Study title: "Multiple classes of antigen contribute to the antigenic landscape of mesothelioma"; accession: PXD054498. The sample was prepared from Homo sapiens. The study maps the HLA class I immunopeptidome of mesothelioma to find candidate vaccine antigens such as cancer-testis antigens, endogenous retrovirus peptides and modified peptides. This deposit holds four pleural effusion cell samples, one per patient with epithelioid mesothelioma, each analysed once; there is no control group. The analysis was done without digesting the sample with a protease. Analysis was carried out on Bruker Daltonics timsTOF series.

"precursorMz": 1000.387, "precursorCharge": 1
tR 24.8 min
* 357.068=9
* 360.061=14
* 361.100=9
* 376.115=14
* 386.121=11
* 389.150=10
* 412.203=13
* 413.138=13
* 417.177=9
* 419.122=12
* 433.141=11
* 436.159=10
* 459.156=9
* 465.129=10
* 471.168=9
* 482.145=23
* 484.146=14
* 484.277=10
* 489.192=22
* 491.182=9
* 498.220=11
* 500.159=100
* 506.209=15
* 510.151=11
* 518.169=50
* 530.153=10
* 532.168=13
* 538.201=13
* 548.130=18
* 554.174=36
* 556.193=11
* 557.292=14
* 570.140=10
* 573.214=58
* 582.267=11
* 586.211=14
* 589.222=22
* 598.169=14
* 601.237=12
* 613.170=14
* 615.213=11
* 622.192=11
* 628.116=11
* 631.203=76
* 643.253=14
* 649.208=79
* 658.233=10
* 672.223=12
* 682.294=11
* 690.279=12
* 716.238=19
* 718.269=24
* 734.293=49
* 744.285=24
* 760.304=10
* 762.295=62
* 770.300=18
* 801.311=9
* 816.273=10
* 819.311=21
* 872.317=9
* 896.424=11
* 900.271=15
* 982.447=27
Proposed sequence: ETDGDMLGY (99%)
PTMs: none; Cleavages seen: 5 of 8; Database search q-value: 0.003; Residues whose order the peaks leave open: E1-T2, D3-D5
Identified fragments: int GDML (417.18), int DGDM (419.12), b5-H2O (500.16), b5 (518.17), b6-H2O (631.20), b6 (649.21), a7 (734.29), b7-H2O (744.29), b7 (762.30), y7 (770.30), b8-H2O (801.31), b8 (819.31)